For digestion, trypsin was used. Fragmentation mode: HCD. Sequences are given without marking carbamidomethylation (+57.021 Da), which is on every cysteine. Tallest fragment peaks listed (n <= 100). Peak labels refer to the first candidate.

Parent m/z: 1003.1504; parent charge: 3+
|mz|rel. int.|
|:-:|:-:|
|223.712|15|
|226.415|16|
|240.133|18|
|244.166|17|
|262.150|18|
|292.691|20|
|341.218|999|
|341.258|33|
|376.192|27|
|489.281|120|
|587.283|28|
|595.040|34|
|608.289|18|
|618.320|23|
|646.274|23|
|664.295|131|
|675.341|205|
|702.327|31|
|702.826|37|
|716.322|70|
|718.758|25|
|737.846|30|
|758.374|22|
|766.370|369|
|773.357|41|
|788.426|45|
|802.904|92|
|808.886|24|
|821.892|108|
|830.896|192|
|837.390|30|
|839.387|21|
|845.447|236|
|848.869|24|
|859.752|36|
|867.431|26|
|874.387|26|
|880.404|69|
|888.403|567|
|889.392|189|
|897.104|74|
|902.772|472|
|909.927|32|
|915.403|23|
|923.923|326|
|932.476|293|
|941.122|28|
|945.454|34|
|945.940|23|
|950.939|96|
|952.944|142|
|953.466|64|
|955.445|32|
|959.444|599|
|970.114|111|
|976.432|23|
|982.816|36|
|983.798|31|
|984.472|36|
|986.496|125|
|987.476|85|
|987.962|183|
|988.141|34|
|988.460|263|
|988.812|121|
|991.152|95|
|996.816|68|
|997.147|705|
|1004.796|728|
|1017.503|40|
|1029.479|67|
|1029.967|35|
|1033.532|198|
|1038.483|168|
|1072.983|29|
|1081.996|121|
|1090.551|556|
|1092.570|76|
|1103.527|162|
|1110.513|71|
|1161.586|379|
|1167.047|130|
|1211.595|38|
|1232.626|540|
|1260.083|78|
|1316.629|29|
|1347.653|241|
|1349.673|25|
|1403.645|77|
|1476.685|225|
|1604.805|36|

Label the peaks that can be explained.
262.15 (y2), 376.19 (y3), 489.28 (y4), 618.32 (y5), 675.34 (y6), 788.43 (y7), 845.45 (y8), 932.48 (y9), 1033.53 (y10), 1090.55 (y11), 1161.59 (y12), 1232.63 (y13), 1347.65 (y14), 1476.69 (y15), 1604.81 (y16), 802.90 (y16^2+), 867.43 (y17^2+), 952.94 (y19^2+), 902.77 (y26^3+), 587.28 (b5), 716.32 (b6), 773.36 (b7), 874.39 (b8), 1103.53 (b10), 1403.65 (b13), 702.33 (b13^2+), 766.37 (b14^2+), 830.90 (b15^2+), 888.40 (b16^2+), 923.92 (b17^2+), 959.44 (b18^2+), 987.96 (b19^2+), 1038.48 (b20^2+), 1082.00 (b21^2+), 1110.51 (b22^2+), 1167.05 (b23^2+), 1260.08 (b25^2+), 1316.63 (b26^2+), 821.89 (b15-H2O^2+), 915.40 (b17-NH3^2+), 950.94 (b18-NH3^2+), 1029.48 (b20-H2O^2+), 1029.97 (b20-NH3^2+), 1072.98 (b21-H2O^2+), 997.15 (precursor-H2O^3+), 702.83 (b13^2+ 13C), 988.46 (b19^2+ 13C)

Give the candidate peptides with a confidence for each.
* VSDEREGTTKGNEKEDAAGTSGLGELNSR 99%